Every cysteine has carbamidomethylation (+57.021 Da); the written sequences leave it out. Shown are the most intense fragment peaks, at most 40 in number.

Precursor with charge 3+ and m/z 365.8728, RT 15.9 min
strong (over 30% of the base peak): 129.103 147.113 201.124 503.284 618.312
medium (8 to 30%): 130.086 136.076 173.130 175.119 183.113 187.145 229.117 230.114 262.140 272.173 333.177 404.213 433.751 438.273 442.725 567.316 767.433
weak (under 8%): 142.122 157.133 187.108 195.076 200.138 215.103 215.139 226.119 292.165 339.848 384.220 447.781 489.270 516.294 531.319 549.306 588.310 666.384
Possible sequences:
- TQVTVEYKK (confident)
Molecular formula: C49H82N12O16
Theoretical neutral mass: 1094.5972 Da
Error: -0.6 ppm
Share of listed intensity explained: 42%
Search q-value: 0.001
Protein's organism: Dictyostelium discoideum
Ions assigned: y1-H2O (129.103), y1-NH3 (130.086), Imm-Y (136.076), y1 (147.113), b2 (230.114), y6²⁺ (384.220), y7²⁺ (433.751), y3 (438.273), y8-NH3²⁺ (489.270), y4-H2O (549.306), y4 (567.316), y5 (666.384), y6 (767.433)

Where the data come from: In terms of species, the sample is from Dictyostelium discoideum. O-fucosylated proteins of Dictyostelium discoideum slugs were captured by immunoprecipitation with anti-O-Ser-fucose antibodies. Wild-type AX3 was compared with a spy knockout lacking the O-fucosyltransferase, using three biological replicates with three technical replicates each. Anti-FOS antibody bead immunoprecipitation from CHAPS lysate, elution with methylfucoside in urea, reduction, alkylation, LysC/trypsin digestion, C18 cleanup; nanoLC 75 min gradient, Q Exactive Plus, stepped HCD, top 20. Conditions of this sample: strain: AX3; genotype: wild type; treatment: immunoprecipitation with anti-O-Ser-fucose antibody; extract: anti-FOS immunoprecipitate. Proteins were proteolysed with trypsin. Mass spectrometer Q Exactive Plus, fragmentation HCD.